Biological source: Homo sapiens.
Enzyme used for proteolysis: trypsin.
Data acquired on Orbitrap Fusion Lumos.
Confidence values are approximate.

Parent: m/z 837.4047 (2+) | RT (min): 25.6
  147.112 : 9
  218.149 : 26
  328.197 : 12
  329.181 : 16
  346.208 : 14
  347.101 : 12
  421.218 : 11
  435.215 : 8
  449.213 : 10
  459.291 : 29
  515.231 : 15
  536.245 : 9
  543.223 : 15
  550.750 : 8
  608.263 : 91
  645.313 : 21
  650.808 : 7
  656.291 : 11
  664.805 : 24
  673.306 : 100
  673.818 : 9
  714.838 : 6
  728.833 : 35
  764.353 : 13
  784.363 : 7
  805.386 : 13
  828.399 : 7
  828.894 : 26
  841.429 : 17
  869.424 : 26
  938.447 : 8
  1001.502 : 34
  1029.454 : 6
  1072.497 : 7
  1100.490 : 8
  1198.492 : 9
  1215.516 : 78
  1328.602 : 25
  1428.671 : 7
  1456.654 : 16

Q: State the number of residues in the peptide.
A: It has 14 residues.

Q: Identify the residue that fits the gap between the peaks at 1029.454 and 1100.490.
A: The gap amounts to 71.036; the matching residue is alanine (A) at residue mass 71.037.

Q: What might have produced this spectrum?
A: RYESHPVC[+57.0215]ADLQAK, probability 99%

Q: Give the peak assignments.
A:
mz,ion
147.112,y1
218.149,y2
346.208,y3
459.291,y4
805.386,y7
1001.502,y9
449.213,b3
536.245,b4
673.306,b5
869.424,b7
435.215,b7(2+)
1029.454,b8
515.231,b8(2+)
1100.490,b9
550.750,b9(2+)
1215.516,b10
608.263,b10(2+)
1328.602,b11
664.805,b11(2+)
1456.654,b12
728.833,b12(2+)
764.353,b13(2+)
328.197,y3-18
329.181,y3-17
1198.492,b10-17
421.218,a3
645.313,a5
841.429,a7
1072.497,a9
1428.671,a12
828.399,parent-18(2+)
828.894,parent-17(2+)
347.101,int C[+57.0215]AD
543.223,int PVC[+57.0215]AD